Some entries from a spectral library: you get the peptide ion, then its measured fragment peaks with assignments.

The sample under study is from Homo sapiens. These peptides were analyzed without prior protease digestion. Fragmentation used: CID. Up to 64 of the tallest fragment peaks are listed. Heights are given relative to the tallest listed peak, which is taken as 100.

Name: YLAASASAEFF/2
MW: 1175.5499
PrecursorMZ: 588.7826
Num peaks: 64
178.248 13
182.081 26
276.134 17
310.176 40
313.154 64 y2
314.174 15
348.192 11 b3
381.177 16
389.219 14
413.182 13
419.228 15 b4
422.268 17
423.260 50
425.204 27
431.562 18
433.245 10
442.197 15 y3
447.238 45
457.171 12
458.204 25
461.240 18
475.182 18
488.250 14 b5-18
494.259 24
497.766 11
500.252 10
506.266 20 b5
513.233 30 y4
522.765 31
536.345 30
544.276 15
545.209 17
552.236 13
554.263 16
559.288 30 b6-18
561.305 35
570.247 53
570.298 26
571.288 56
572.273 23
600.267 48 y5
605.370 10
622.251 35
646.839 14
664.328 15 b7
671.302 25 y6
683.305 30
683.413 28
735.331 67
758.338 25 y7
790.443 13
796.389 17
829.375 16 y8
846.398 21 b9-18
848.419 96
864.411 100 b9
866.431 23
915.465 30
917.518 13
924.447 13
976.520 25
993.469 23 b10-18
994.532 29
1011.480 75 b10
Confidence: 99%